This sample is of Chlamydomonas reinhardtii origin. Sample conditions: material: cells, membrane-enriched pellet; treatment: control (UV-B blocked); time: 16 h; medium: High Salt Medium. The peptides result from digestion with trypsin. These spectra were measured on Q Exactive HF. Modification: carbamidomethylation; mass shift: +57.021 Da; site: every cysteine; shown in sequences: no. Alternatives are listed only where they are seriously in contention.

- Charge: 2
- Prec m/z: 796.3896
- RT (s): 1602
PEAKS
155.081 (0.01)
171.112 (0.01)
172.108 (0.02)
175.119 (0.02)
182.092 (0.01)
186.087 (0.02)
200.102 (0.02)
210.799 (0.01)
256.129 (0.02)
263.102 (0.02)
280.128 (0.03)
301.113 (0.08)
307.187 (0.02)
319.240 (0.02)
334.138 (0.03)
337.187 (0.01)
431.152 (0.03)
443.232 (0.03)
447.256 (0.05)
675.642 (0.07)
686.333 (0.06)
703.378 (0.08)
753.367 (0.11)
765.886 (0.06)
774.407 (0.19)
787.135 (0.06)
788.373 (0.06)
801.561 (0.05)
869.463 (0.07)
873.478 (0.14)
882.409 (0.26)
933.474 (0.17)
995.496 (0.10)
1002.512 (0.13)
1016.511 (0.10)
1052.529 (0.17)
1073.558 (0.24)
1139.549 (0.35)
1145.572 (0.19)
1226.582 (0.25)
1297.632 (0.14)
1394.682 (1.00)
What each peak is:
447.256,y4
703.378,y6 +QQ
774.407,y7 +A
873.478,y8 +V
1002.512,y9 +E
1073.558,y10 +A
186.087,b2 +AN
301.113,b3 +D
431.152,b4-NH3
334.138,internal DFA
Putative peptide: ANDFAAEVAQQTQAK
Probability correct: 99%
PTMs: none
Chemical formula: C67H106N20O25
Calculated monoisotopic mass: 1590.7638 Da
Precursor mass error: +0.5 ppm
Intensity explained: 22%
Observed mass: 1590.765 Da
Looks chimeric with: QAPASSGIEFYGPNR, 2+, precursor 797.39. Ions: y1 175.119, b2 200.102, y6 753.367, y7 882.409, y8 995.496, y10 1139.549, y11 1226.582